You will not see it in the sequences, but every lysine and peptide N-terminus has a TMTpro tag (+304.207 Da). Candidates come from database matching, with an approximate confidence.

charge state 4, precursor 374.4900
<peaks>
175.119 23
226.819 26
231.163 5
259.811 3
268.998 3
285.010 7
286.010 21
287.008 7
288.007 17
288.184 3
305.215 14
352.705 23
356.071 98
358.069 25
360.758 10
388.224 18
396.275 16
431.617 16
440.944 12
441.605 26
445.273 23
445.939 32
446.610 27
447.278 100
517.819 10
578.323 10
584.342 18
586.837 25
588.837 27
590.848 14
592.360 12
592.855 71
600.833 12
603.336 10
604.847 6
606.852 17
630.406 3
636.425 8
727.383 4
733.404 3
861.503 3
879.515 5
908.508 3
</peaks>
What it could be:
* RNEAIKR: good
Modified residues: only the fixed ones
Calculated mass: 1493.9287 Da
Bond coverage: 5 of 6
Ion assignments: {"y1+": 175.119, "b1++": 231.163, "b2++": 288.184, "whole tag": 305.215, "b3++": 352.705, "y3++": 360.758, "b4++": 388.224, "y4++": 396.275, "b6+++": 440.944, "y6++": 517.819}

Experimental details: The proteins had been digested by trypsin. The data come from Orbitrap Fusion Lumos.